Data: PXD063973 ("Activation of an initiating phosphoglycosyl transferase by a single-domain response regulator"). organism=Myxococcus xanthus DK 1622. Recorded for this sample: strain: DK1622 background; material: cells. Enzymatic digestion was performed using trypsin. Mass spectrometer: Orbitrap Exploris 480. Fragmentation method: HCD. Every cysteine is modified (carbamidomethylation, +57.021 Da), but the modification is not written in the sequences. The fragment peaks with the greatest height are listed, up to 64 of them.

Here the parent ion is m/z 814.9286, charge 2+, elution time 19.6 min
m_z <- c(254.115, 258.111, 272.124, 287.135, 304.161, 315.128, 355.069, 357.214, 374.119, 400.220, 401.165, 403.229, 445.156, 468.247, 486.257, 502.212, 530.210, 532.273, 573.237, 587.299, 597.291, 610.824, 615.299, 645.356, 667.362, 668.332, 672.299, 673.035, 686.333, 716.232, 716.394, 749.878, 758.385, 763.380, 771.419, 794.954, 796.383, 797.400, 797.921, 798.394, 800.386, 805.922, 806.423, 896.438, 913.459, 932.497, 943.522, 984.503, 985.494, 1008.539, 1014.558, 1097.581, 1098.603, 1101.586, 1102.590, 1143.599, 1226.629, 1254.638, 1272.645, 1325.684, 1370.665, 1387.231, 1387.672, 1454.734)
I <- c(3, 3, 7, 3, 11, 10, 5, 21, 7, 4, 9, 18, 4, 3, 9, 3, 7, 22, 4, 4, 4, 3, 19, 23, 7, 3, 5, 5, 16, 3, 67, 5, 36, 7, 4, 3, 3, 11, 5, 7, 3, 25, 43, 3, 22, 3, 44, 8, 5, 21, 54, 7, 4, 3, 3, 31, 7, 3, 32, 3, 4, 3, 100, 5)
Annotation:
ion	m/z
y2 +ER	304.161
y3 +V	403.229
y4 +E	532.273
y5 +L	645.356
y6 +A	716.394
y8 +QV	943.522
y9 +A	1014.558
y10 +E	1143.599
y11 +E	1272.645
y12 +D	1387.672
y13²⁺ +K	758.385
b3 +LKD	357.214
b4 +E	486.257
b5 +E	615.299
b6 +A	686.333
b8 +QV	913.459
b9 +A	984.503
b10 +L	1097.581
b11 +E	1226.629
b12 +V	1325.684
b13 +E	1454.734
y2-NH3	287.135
y11-H2O	1254.638
y13-NH3²⁺	749.878
b4-H2O	468.247
b5-H2O	597.291
b6-H2O	668.332
b7-H2O	796.383
b8-NH3	896.438
a5	587.299
prec-H2O²⁺	805.922
prec-NH3²⁺	806.423
internal DEE	374.119
internal DEEA	445.156
internal KDEE	502.212
Best hit: LKDEEAQVALEVER 99%
Modified residues: none | Formula: C69H117N19O26 | Theoretical neutral mass: 1627.8417 Da | Mass error: +0.6 ppm | Intensity explained: 81% | Bonds covered: 12 of 13 | Protein's organism: Myxococcus xanthus | Order taken from the database: Q7-V8